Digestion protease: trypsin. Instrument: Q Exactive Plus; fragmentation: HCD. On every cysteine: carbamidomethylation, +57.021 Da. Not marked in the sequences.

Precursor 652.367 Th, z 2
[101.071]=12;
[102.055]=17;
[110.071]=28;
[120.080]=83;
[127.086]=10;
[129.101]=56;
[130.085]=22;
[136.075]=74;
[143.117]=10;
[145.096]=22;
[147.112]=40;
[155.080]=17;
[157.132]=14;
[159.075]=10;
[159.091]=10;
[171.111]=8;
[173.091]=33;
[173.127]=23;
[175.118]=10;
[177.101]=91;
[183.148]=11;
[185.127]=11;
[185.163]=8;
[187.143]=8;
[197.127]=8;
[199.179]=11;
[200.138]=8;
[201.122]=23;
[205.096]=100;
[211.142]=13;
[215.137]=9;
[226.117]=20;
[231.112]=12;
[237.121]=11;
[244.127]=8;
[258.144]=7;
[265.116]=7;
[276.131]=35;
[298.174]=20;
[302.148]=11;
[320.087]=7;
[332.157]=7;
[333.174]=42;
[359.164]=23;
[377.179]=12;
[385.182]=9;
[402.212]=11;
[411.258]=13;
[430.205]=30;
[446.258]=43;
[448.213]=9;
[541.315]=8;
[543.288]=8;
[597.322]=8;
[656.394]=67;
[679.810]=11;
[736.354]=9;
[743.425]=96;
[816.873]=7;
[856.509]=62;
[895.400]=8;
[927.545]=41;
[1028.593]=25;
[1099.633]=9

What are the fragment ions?
147.112 y1 +K; 333.174 y3 +GE; 446.258 y4 +I; 656.394 y6 +PI; 743.425 y7 +S; 856.509 y8 +I; 927.545 y9 +A; 1028.593 y10 +T; 1099.633 y11 +A; 205.096 b2 +GF; 276.131 b3 +A; 377.179 b4 +T; 448.213 b5 +A; 129.101 y1-18; 130.085 y1-17; 258.144 y2-18; 541.315 y11-18(2+); 430.205 b5-18; 543.288 b6-18; 177.101 a2; 143.117 int IG-28; 145.096 int AT-28; 155.080 int AT-18; 157.132 int AI-28; 171.111 int IG; 173.091 int AT; 173.127 int IS-28; 183.148 int PI-28; 185.127 int AI; 201.122 int IS; 211.142 int PI; 226.117 int ATA-18; 244.127 int ATA; 298.174 int ISP; 411.258 int ISPI; 102.055 Imm-E; 120.080 Imm-F

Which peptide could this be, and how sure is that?
1) GFATAISPIIGEK: 0.99

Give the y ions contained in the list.
y1, y3, y4, y6, y7, y8, y9, y10 and y11.

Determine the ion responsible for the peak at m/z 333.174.
That peak, m/z 333.174, is y3: the last 3 residues (GEK), charge 1+.

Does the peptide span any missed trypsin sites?
None.